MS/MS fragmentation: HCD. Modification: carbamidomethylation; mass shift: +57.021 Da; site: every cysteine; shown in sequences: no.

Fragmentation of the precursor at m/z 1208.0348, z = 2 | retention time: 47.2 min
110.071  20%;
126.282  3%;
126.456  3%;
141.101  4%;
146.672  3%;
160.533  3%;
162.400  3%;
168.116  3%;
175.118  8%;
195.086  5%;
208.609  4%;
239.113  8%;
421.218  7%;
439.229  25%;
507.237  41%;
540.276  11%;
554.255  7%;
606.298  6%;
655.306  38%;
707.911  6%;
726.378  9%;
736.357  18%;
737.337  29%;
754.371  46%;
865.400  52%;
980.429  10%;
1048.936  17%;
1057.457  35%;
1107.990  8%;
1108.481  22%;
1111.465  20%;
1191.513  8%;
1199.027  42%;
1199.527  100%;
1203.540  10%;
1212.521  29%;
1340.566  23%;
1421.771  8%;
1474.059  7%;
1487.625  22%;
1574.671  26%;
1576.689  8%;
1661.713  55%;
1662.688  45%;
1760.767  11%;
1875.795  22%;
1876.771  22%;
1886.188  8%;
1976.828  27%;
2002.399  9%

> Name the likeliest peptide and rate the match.
SLTHTDVSSFQTMDQMVSNMR
Probability correct: 99%

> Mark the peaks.
- 110.071: imm H
- 175.118: y1
- 239.113: int. TH
- 421.218: b4-H2O
- 439.229: b4
- 507.237: y4
- 540.276: b5
- 606.298: y5
- 655.306: b6
- 726.378: a7
- 736.357: b7-H2O
- 737.337: y6
- 754.371: b7
- 865.400: y7
- 980.429: y8
- 1048.936: y18-NH3++
- 1057.457: y18++
- 1107.990: y19++
- 1111.465: y9
- 1199.027: prec-H2O++
- 1199.527: prec-NH3++
- 1203.540: b11
- 1212.521: y10
- 1340.566: y11
- 1487.625: y12
- 1574.671: y13
- 1661.713: y14
- 1760.767: y15
- 1875.795: y16
- 1976.828: y17

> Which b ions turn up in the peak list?
b4, b5, b6, b7 and b11.

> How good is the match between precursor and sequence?
Against the calculated m/z of 1208.0405, the error is -4.7 ppm.

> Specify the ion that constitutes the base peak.
The peak at m/z 1199.527 is the ion prec-NH3++, which here means the whole peptide after loss of ammonia.